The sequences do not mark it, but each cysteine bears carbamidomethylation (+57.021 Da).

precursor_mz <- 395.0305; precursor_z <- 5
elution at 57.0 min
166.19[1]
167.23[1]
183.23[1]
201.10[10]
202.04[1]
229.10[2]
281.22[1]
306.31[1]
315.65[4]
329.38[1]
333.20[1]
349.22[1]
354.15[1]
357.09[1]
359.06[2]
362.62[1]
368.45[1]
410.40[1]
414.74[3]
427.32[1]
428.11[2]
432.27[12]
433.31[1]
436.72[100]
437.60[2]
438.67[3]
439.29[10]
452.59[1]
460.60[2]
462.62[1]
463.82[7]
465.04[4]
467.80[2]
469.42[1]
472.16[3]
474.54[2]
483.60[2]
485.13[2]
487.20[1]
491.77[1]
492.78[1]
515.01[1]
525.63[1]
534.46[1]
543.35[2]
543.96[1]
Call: DLSNKVTKTIQLPEKTR
Reliability: 99%
Other candidates: none
Modified residues: none | Elemental formula: C85H151N25O28 | Theoretical neutral mass: 1970.1160 Da | Bond coverage: 5 of 16 | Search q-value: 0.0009 | Protein: Putative coatomer subunit alpha (SPBPJ4664.04, Q96WV5) | Location: 445-461 | Order taken from the database: D1-L2, S3-K5, T7-I10, Q11-L12, P13-R17
Explained peaks: a2 at 201.10, b2 at 229.10, y5^2 at 315.65, y7^2 at 436.72, y11^3 at 439.29, y12^3 at 472.16

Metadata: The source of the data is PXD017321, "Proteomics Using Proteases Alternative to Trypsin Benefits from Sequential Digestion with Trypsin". The specimen is from Schizosaccharomyces pombe OY26. The study compares proteases alternative to trypsin (elastase, AspN, GluC, chymotrypsin, proteinase K), alone or in sequential digestion with trypsin, for protein identification and sequence coverage in fission yeast whole cell lysates. The runs deposited here are replicate digests of one lysate with AspN or GluC. Sample conditions: strain: oy26; material: whole cell lysate; extract: in-gel digest with AspN. enzyme=Asp-N. MS instrument: LTQ Orbitrap Elite | fragmentation: CID. Fragment masses are of low resolution, good to about 0.5 m/z.